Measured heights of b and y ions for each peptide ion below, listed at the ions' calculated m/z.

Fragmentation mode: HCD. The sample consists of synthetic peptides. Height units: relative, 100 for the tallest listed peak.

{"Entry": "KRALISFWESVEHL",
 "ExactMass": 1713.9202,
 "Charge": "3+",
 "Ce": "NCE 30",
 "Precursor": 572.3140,
 "data": {"1133.526": [5, "y9"], "1046.494": [5, "y8"], "1002.588": [10, "b8"], "899.426": [58, "y7"], "816.509": [62, "b7"], "792.420": [14, "b13++"], "723.891": [7, "b12++"], "713.346": [100, "y6"], "669.441": [23, "b6"], "659.369": [5, "b11++"], "609.835": [8, "b10++"], "584.304": [87, "y5"], "582.409": [29, "b5"], "566.319": [48, "b9++"], "501.798": [30, "b8++"], "497.272": [17, "y4"], "469.325": [9, "b4"], "450.217": [23, "y7++"], "408.758": [26, "b7++"], "398.203": [25, "y3"], "335.224": [6, "b6++"], "291.708": [5, "b5++"], "269.161": [52, "y2"], "132.102": [44, "y1"]}}

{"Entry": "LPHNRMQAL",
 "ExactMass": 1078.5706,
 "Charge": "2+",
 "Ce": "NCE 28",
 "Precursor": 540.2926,
 "data": {"966.494": [6, "y8"], "877.446": [1, "b7"], "869.441": [25, "y7"], "749.388": [2, "b6"], "732.382": [16, "y6"], "618.347": [3, "b5"], "618.339": [3, "y5"], "483.751": [67, "y8++"], "474.745": [13, "b8++"], "462.246": [1, "b4"], "439.227": [8, "b7++"], "435.224": [100, "y7++"], "348.203": [3, "b3"], "211.144": [4, "b2"], "203.139": [2, "y2"], "132.102": [3, "y1"]}}

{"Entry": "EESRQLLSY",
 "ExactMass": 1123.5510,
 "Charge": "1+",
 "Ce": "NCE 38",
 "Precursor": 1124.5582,
 "data": {"943.484": [37, "b8"], "866.473": [95, "y7"], "743.368": [28, "b6"], "630.284": [19, "b5"], "502.226": [100, "b4"], "259.092": [31, "b2"]}}

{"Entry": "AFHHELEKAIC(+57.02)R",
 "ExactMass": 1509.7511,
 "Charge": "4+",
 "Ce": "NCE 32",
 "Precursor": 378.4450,
 "data": {"1018.535": [8, "y8"], "889.492": [12, "y7"], "864.400": [2, "b7"], "776.408": [11, "y6"], "647.366": [26, "y5"], "646.830": [6, "y10++"], "622.273": [4, "b5"], "578.301": [57, "y9++"], "519.271": [100, "y4"], "509.771": [10, "y8++"], "496.751": [4, "b8++"], "493.231": [5, "b4"], "480.579": [16, "y11+++"], "448.234": [62, "y3"], "445.250": [8, "y7++"], "431.556": [60, "y10+++"], "388.708": [5, "y6++"], "385.869": [12, "y9+++"], "368.182": [2, "b6++"], "356.172": [9, "b3"], "355.182": [3, "b9+++"], "335.150": [53, "y2"], "324.187": [15, "y5++"], "311.640": [2, "b5++"], "260.139": [3, "y4++"], "224.620": [3, "y3++"], "219.113": [4, "b2"], "175.119": [18, "y1"]}}

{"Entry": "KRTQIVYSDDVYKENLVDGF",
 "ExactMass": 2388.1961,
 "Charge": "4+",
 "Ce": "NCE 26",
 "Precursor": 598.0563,
 "data": {"977.007": [40, "b16++"], "921.468": [8, "y8"], "920.465": [24, "b15++"], "889.525": [4, "b7"], "863.444": [8, "b14++"], "798.923": [5, "b13++"], "742.046": [11, "b19+++"], "734.875": [15, "b12++"], "723.039": [14, "b18+++"], "684.697": [6, "b17+++"], "653.344": [32, "b11++"], "651.674": [26, "b16+++"], "627.394": [6, "b5"], "613.979": [19, "b15+++"], "603.809": [42, "b10++"], "592.303": [8, "y10++"], "575.965": [2, "b14+++"], "550.287": [3, "y5"], "546.296": [17, "b9++"], "488.782": [8, "b8++"], "445.266": [9, "b7++"], "363.735": [16, "b6++"], "338.135": [26, "y3"], "314.200": [3, "b5++"], "223.108": [46, "y2"], "166.086": [100, "y1"]}}

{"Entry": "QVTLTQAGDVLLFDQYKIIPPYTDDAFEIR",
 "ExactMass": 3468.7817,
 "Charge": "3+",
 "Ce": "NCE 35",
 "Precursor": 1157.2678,
 "data": {"1549.790": [12, "y13"], "1436.706": [20, "y12"], "1323.622": [100, "y11"], "1226.569": [17, "y10"], "1129.516": [10, "y9"], "966.453": [7, "y8"], "914.458": [5, "b9"], "865.405": [9, "y7"], "750.378": [46, "y6"], "662.314": [12, "y11++"], "635.351": [57, "y5"], "564.314": [5, "y4"], "417.246": [5, "y3"], "329.182": [26, "b3"], "288.203": [34, "y2"], "228.134": [27, "b2"], "175.119": [25, "y1"]}}

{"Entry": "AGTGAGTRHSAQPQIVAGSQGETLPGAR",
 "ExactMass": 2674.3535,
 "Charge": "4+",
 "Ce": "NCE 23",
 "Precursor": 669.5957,
 "data": {"1143.575": [2, "y12"], "1138.573": [2, "b24++"], "1131.091": [1, "y22++"], "1095.529": [2, "b12"], "1082.031": [4, "b23++"], "1072.538": [2, "y11"], "1031.507": [5, "b22++"], "1015.517": [1, "y10"], "967.470": [7, "b11"], "966.985": [6, "b21++"], "938.475": [10, "b20++"], "928.485": [3, "y9"], "874.445": [9, "b19++"], "830.929": [15, "b18++"], "809.401": [1, "b9"], "802.419": [23, "b17++"], "800.426": [32, "y8"], "773.404": [1, "y23+++"], "766.900": [30, "b16++"], "759.384": [2, "b24+++"], "743.405": [10, "y7"], "721.689": [7, "b23+++"], "717.366": [27, "b15++"], "688.007": [3, "b22+++"], "660.824": [31, "b14++"], "644.993": [22, "b21+++"], "625.986": [3, "b20+++"], "621.826": [1, "y13++"], "614.362": [34, "y6"], "596.794": [1, "b13++"], "583.299": [8, "b19+++"], "572.291": [2, "y12++"], "554.289": [8, "b18+++"], "548.268": [9, "b12++"], "536.773": [2, "y11++"], "535.281": [10, "b17+++"], "513.314": [17, "y5"], "511.602": [11, "b16+++"], "508.262": [3, "y10++"], "484.239": [1, "b11++"], "478.580": [8, "b15+++"], "464.746": [5, "y9++"], "448.720": [1, "b10++"], "440.885": [6, "b14+++"], "405.204": [1, "b9++"], "400.717": [1, "y8++"], "400.230": [100, "y4"], "372.206": [1, "y7++"], "358.172": [1, "b5"], "307.685": [2, "y6++"], "303.178": [4, "y3"], "287.135": [1, "b4"], "257.161": [3, "y5++"], "246.156": [1, "y2"], "230.114": [1, "b3"], "200.619": [16, "y4++"], "175.119": [2, "y1"], "129.066": [2, "b2"]}}

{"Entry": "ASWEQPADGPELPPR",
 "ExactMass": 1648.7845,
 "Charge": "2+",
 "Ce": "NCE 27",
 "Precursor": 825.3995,
 "data": {"1305.643": [5, "y12"], "1281.575": [5, "b12"], "1176.601": [10, "y11"], "1168.491": [1, "b11"], "1048.542": [100, "y10"], "951.489": [4, "y9"], "885.374": [2, "b8"], "880.452": [6, "y8"], "770.347": [1, "b7"], "765.425": [25, "y7"], "746.365": [2, "y13++"], "708.404": [5, "y6"], "699.310": [2, "b6"], "602.257": [13, "b5"], "588.804": [2, "y11++"], "524.775": [6, "y10++"], "482.309": [5, "y4"], "474.198": [16, "b4"], "369.224": [49, "y3"], "345.156": [6, "b3"], "272.172": [2, "y2"], "175.119": [3, "y1"], "159.076": [1, "b2"]}}

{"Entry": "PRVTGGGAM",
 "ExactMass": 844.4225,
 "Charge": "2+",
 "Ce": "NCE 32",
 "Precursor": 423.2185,
 "data": {"748.377": [2, "y8"], "696.379": [45, "b8"], "625.342": [88, "b7"], "568.320": [10, "b6"], "511.299": [3, "b5"], "454.277": [3, "b4"], "353.230": [2, "b3"], "313.174": [4, "b7++"], "284.664": [3, "b6++"], "278.117": [1, "y3"], "254.161": [8, "b2"], "221.095": [12, "y2"], "150.058": [100, "y1"]}}

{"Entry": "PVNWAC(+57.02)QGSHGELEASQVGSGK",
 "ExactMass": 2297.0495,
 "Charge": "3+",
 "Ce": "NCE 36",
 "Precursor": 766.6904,
 "data": {"1161.575": [36, "y12"], "901.410": [14, "y18++"], "862.427": [11, "y9"], "733.384": [13, "y8"], "662.347": [15, "y7"], "649.820": [9, "y13++"], "447.256": [44, "y5"], "348.188": [100, "y4"], "311.171": [93, "b3"], "291.166": [16, "y3"], "204.134": [45, "y2"], "197.128": [87, "b2"], "147.113": [45, "y1"]}}